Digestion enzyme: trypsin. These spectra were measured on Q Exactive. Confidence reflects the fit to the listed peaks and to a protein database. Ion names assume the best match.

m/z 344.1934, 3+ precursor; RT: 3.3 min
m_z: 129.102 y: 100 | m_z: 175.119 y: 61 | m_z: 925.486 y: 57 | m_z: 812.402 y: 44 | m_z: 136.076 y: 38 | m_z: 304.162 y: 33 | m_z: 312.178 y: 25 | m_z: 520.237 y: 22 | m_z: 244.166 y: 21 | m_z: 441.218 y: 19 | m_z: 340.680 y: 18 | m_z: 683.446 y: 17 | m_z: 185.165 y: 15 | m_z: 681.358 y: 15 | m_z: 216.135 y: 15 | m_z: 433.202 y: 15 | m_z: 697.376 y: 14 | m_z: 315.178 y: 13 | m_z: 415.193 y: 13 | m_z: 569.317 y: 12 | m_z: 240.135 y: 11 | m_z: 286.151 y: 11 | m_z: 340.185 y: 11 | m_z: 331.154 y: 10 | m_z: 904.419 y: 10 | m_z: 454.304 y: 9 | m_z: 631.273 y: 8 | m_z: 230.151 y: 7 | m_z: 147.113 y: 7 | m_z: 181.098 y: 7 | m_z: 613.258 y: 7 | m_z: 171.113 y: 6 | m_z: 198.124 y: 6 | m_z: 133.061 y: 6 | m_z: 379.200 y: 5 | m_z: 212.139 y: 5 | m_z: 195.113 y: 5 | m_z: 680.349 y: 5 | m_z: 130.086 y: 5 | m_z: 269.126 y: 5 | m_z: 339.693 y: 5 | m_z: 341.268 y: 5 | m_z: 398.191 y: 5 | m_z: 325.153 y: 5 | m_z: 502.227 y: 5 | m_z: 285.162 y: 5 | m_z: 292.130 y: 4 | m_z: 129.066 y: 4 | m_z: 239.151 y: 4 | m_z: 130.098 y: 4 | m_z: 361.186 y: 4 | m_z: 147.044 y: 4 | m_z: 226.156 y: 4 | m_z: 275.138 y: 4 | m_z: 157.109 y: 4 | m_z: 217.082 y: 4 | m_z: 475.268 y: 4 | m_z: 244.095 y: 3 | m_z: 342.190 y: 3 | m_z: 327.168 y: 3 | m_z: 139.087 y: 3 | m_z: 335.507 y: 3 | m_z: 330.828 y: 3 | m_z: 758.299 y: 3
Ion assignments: 129.10 b_2++; 157.11 y_1-H2O; 175.12 y_1; 181.10 y_3++; 244.10 EGG internal; 286.15 y_2-H2O; 304.16 y_2; 331.15 y_7++; 361.19 y_3
Candidate: KKLEGGGGER (confidence 0.90)
Error: +1.6 ppm | Share of listed intensity explained: 29% | Cleavages seen: 5 of 9 | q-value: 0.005 | Observed mass: 1029.558 Da | Order not fixed by the main ion series: E4-G7